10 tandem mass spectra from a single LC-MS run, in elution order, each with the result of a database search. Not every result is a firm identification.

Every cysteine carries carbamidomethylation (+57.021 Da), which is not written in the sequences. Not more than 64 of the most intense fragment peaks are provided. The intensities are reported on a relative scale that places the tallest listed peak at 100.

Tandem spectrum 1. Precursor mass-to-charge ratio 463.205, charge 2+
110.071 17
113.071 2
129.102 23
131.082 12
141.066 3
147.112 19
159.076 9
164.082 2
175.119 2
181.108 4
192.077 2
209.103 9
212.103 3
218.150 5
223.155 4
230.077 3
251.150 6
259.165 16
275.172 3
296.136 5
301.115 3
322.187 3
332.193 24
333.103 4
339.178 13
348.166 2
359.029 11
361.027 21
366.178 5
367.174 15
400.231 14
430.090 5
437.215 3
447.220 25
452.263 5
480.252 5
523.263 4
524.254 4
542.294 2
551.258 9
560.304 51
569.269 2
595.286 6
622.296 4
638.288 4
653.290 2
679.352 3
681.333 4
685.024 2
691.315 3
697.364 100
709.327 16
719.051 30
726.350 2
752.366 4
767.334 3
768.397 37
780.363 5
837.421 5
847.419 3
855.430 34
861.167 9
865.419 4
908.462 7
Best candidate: SANNDNYK
Match confidence: strong, 90%
Bond coverage: 3 of 7
Fragment matches: {"147.112": "y1", "653.290": "y5", "767.334": "y6", "159.076": "b2", "129.102": "y1-H2O", "141.066": "b2-H2O", "131.082": "a2"}
Probably mixed in: ASAHLDGGAK [z=2] - y2 218.150, y3 275.172, y4 332.193, b4 367.174, y5 447.220, y6 560.304, b6 595.286, y7 697.364, b8 709.327, y8 768.397, b9 780.363, y9 855.430

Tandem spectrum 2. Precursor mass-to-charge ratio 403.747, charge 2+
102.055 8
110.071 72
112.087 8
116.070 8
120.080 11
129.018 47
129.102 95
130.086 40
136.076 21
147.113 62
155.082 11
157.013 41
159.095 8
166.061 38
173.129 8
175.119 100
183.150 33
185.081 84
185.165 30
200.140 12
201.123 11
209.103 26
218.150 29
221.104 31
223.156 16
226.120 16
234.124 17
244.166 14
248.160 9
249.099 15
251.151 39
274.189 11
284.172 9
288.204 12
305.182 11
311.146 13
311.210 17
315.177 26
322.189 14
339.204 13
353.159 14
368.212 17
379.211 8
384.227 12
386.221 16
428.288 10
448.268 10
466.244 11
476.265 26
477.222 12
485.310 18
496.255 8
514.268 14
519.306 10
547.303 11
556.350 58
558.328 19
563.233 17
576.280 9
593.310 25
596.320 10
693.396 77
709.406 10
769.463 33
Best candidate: IHAGPIAK
Match confidence: very strong, 99%
Bond coverage: 7 of 7
Fragment matches: {"147.113": "y1", "218.150": "y2", "428.288": "y4", "485.310": "y5", "556.350": "y6", "693.396": "y7", "251.151": "b2", "322.189": "b3", "379.211": "b4", "476.265": "b5", "129.102": "y1-H2O", "130.086": "y1-NH3", "200.140": "y2-H2O", "201.123": "y2-NH3", "223.156": "a2", "448.268": "a5", "226.120": "int(AGP)", "339.204": "int(AGPI)", "110.071": "H immonium"}

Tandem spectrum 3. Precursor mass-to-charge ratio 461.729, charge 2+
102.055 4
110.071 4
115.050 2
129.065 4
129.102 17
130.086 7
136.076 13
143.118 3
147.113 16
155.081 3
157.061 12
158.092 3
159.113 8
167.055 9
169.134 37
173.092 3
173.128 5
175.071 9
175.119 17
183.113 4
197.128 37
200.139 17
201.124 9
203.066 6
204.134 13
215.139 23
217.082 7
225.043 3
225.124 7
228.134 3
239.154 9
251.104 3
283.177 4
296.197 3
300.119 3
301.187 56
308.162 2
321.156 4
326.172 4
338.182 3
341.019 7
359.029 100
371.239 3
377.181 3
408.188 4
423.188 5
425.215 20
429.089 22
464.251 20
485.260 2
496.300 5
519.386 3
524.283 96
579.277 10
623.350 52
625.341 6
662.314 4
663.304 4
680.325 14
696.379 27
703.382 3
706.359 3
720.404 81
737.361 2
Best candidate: ELTDYPGK
Match confidence: very strong, 99%
Bond coverage: 6 of 7
Fragment matches: {"147.113": "y1", "204.134": "y2", "301.187": "y3", "464.251": "y4", "579.277": "y5", "680.325": "y6", "129.102": "y1-H2O", "130.086": "y1-NH3", "283.177": "y3-H2O", "662.314": "y6-H2O", "663.304": "y6-NH3", "225.124": "b2-H2O", "326.172": "b3-H2O", "102.055": "a1", "215.139": "a2", "136.076": "Y immonium"}
Probably mixed in: SDPVVSYR [z=2] - y1 175.119, b2 203.066, b3 300.119, y2 338.182, y3 425.215, y4 524.283, y5 623.350, y6 720.404

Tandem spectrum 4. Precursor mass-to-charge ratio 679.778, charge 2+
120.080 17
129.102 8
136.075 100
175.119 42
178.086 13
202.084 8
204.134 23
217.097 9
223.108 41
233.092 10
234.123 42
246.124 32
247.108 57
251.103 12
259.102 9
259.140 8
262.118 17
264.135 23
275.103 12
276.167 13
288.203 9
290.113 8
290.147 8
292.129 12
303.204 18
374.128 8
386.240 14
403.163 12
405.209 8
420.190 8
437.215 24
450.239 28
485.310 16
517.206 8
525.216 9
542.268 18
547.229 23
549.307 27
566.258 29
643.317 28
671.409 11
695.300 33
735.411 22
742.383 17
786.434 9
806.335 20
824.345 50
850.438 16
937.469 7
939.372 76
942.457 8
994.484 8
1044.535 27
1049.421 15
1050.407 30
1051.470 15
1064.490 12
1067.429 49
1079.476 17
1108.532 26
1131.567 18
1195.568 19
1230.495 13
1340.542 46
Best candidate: QYQDEEEFDR
Match confidence: very strong, 99%
Bond coverage: 9 of 9
Fragment matches: {"175.119": "y1", "290.147": "y2", "437.215": "y3", "566.258": "y4", "695.300": "y5", "824.345": "y6", "939.372": "y7", "1067.429": "y8", "1230.495": "y9", "292.129": "b2", "420.190": "b3", "806.335": "y6-H2O", "1049.421": "y8-H2O", "1050.407": "y8-NH3", "525.216": "y8-H2O^2", "275.103": "b2-NH3", "403.163": "b3-NH3", "517.206": "b4-H2O", "264.135": "a2", "120.080": "F immonium", "136.075": "Y immonium"}
Probably mixed in: YSGGGSDSVVM[Oxidation]VGK [z=2] - y2 204.134, b2 251.103, y3 303.204, y4 450.239, y5 549.307, y7 735.411, y8 850.438, y9 937.469, y10 994.484, y12 1108.532, y13 1195.568

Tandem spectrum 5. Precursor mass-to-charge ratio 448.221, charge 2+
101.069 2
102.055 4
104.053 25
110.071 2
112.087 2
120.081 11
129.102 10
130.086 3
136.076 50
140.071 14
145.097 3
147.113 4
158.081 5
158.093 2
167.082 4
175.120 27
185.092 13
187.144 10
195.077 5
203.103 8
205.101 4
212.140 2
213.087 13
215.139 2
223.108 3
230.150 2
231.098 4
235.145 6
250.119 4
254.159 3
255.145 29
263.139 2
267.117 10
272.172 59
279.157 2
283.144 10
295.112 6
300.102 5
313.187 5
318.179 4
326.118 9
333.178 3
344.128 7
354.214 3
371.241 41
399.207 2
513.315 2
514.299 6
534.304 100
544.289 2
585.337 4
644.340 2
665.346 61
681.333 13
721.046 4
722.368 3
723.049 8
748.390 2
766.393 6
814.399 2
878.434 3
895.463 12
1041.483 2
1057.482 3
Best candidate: ETMYVPR
Match confidence: very strong, 99%
Bond coverage: 6 of 6
Fragment matches: {"175.120": "y1", "272.172": "y2", "371.241": "y3", "534.304": "y4", "665.346": "y5", "333.178": "y5^2", "766.393": "y6", "231.098": "b2", "158.093": "y1-NH3", "254.159": "y2-H2O", "255.145": "y2-NH3", "354.214": "y3-NH3", "748.390": "y6-H2O", "213.087": "b2-H2O", "344.128": "b3-H2O", "102.055": "a1", "203.103": "a2", "235.145": "int(YV-CO)", "263.139": "int(YV)", "267.117": "int(MY-CO)", "295.112": "int(MY)", "104.053": "M immonium", "112.087": "R-NH3 immonium", "136.076": "Y immonium"}

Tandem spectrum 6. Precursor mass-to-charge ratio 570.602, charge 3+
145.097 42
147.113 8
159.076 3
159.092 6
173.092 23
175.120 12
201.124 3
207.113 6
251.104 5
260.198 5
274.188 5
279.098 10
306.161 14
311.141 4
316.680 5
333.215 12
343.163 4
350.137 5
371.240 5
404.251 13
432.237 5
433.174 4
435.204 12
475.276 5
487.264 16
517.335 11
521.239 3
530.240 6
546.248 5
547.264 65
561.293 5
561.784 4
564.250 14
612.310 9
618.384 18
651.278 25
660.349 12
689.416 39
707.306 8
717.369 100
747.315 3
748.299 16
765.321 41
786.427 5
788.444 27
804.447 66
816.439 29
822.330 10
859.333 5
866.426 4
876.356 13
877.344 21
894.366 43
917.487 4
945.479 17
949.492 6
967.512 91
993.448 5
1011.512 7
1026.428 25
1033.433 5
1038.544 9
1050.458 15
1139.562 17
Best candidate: RFQDIGVENSEEMR
Match confidence: very strong, 99%
Bond coverage: 11 of 13
Fragment matches: {"175.120": "y1", "306.161": "y2", "435.204": "y3", "564.250": "y4", "651.278": "y5", "765.321": "y6", "894.366": "y7", "1050.458": "y9", "432.237": "b3", "547.264": "b4", "660.349": "b5", "717.369": "b6", "816.439": "b7", "945.479": "b8", "747.315": "y6-H2O", "748.299": "y6-NH3", "876.356": "y7-H2O", "877.344": "y7-NH3", "1033.433": "y9-NH3", "530.240": "b4-NH3", "788.444": "a7", "917.487": "a8", "343.163": "int(VEN)"}
Probably mixed in: TAYDATLASVK [z=2] - y1 147.113, b2 173.092, y3 333.215, y4 404.251, y5 517.335, y6 618.384, y8 804.447, y9 967.512, y10 1038.544

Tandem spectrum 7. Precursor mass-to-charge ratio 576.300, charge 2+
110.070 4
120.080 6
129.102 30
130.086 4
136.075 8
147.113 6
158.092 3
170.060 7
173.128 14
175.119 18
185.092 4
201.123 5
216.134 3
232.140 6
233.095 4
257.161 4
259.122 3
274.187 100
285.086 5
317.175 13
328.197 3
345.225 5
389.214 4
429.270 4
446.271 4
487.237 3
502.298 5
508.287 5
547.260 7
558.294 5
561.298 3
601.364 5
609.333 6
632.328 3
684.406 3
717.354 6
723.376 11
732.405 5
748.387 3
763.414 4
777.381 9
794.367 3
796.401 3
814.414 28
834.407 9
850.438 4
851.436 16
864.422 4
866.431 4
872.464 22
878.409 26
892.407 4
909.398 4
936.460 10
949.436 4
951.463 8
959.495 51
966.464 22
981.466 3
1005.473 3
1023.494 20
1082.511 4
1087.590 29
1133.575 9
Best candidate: KSGM[Oxidation]MVIDVR
Match confidence: strong, 95%
Bond coverage: 8 of 9
Fragment matches: {"175.119": "y1", "274.187": "y2", "389.214": "y3", "502.298": "y4", "601.364": "y5", "732.405": "y6", "936.460": "y8", "1023.494": "y9", "216.134": "b2", "878.409": "b8", "158.092": "y1-NH3", "257.161": "y2-NH3", "872.464": "y8-CH4SO", "959.495": "y9-CH4SO", "814.414": "b8-CH4SO"}
Probably mixed in: WDQNTYIGR [z=2] - y2 232.140, y3 345.225, y4 508.287, y5 609.333, y6 723.376, y7 851.436, y8 966.464

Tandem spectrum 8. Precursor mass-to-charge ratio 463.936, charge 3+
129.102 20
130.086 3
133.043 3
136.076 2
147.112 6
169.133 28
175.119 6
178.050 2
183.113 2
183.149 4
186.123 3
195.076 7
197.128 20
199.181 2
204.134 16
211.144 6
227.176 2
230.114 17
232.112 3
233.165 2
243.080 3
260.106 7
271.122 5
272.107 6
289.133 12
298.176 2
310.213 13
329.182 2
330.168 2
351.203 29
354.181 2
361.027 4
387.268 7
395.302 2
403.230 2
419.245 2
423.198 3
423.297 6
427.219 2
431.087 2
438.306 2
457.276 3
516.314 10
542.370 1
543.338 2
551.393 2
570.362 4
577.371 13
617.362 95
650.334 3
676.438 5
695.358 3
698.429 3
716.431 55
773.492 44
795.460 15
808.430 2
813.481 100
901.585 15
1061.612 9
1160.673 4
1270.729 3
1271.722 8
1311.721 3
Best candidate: TQVCKPVIIFGK
Match confidence: very strong, 99%
Bond coverage: 9 of 11
Fragment matches: {"147.112": "y1", "204.134": "y2", "351.203": "y3", "577.371": "y5", "676.438": "y6", "773.492": "y7", "901.585": "y8", "1061.612": "y9", "230.114": "b2", "329.182": "b3", "129.102": "y1-H2O", "130.086": "y1-NH3", "186.123": "y2-H2O", "1271.722": "y11-NH3", "310.213": "int(PVI)", "423.297": "int(PVII)", "438.306": "int(KPVI)", "570.362": "int(PVIIF)", "133.043": "C(cam) immonium"}

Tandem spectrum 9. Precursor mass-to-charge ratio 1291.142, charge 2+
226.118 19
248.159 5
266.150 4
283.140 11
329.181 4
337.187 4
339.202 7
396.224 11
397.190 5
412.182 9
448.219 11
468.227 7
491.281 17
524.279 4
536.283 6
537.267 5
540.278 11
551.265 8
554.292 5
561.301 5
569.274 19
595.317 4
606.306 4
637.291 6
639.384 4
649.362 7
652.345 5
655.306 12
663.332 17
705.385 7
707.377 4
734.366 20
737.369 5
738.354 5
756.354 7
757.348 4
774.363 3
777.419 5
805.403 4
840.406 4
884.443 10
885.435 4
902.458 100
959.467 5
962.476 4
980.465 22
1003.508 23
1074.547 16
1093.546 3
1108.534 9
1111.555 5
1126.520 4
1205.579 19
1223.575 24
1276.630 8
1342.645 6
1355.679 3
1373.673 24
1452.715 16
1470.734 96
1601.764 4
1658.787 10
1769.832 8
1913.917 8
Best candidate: ASLGPQLGAQGMPPAMATPAAGDKDTK
Match confidence: moderate, 65%
Lower-ranked matches: ASIGPQLGAQGMPPAMATPAAGDKDTK - very weak, 35%
Fragment matches (first sequence): {"248.159": "y2", "491.281": "y4", "606.306": "y5", "663.332": "y6", "734.366": "y7", "805.403": "y8", "902.458": "y9", "1003.508": "y10", "1074.547": "y11", "1205.579": "y12", "1276.630": "y13", "1373.673": "y14", "1470.734": "y15", "1601.764": "y16", "1658.787": "y17", "329.181": "b4", "554.292": "b6", "1111.555": "b12", "884.443": "y9-H2O", "885.435": "y9-NH3", "1452.715": "y15-H2O", "1769.832": "y18-NH3", "536.283": "b6-H2O", "537.267": "b6-NH3", "649.362": "b7-H2O", "707.377": "b8-NH3", "777.419": "b9-H2O", "1093.546": "b12-H2O", "226.118": "int(PQ)", "266.150": "int(PPA)", "283.140": "int(GPQ)", "339.202": "int(PQL)", "396.224": "int(LGPQ)", "397.190": "int(MPPA)", "412.182": "int(PAAGD)", "468.227": "int(PPAMA)", "540.278": "int(PAAGDK)", "569.274": "int(PPAMAT)", "595.317": "int(PQLGAQ)"}

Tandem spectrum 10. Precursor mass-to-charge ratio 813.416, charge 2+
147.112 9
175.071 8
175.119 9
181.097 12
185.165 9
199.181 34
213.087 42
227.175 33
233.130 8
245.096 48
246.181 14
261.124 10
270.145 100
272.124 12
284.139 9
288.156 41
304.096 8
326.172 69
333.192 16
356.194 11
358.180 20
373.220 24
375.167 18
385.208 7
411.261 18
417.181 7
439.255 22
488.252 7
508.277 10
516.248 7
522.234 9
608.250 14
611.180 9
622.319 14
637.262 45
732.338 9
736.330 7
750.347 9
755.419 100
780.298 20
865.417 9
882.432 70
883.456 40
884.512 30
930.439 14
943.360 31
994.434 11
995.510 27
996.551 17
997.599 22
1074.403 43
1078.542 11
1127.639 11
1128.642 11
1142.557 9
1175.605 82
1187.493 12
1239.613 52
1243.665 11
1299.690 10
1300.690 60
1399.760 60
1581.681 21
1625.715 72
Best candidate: SSLVPM[Oxidation]LPYNFDVK
Match confidence: very strong, 99%
Bond coverage: 10 of 13
Fragment matches: {"147.112": "y1", "246.181": "y2", "508.277": "y4", "622.319": "y5", "882.432": "y7", "995.510": "y8", "1142.557": "y9", "1239.613": "y10", "175.071": "b2", "288.156": "b3", "865.417": "y7-NH3", "1175.605": "y10-CH4SO", "270.145": "b3-H2O", "358.180": "int(PM[Oxidation]L)", "375.167": "int(PYN)", "488.252": "int(LPYN)", "522.234": "int(PYNF)", "637.262": "int(PYNFD)", "732.338": "int(PM[Oxidation]LPYN)", "736.330": "int(PYNFDV)"}
Probably mixed in: IPDLIMYGDCDWK [z=2] - b3 326.172, y2 333.192, b4 439.255, y4 608.250, y6 780.298, y7 943.360, y8 1074.403, y9 1187.493

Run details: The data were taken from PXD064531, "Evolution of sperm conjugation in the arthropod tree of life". Experimental condition: organism: Cuerna striata; material: spermatostyles (pooled from several males); extract: SDS-PAGE gel slice, in-gel tryptic digest; fraction: gel slice 4. Proteolysis: trypsin. Instrument: Orbitrap Fusion Lumos.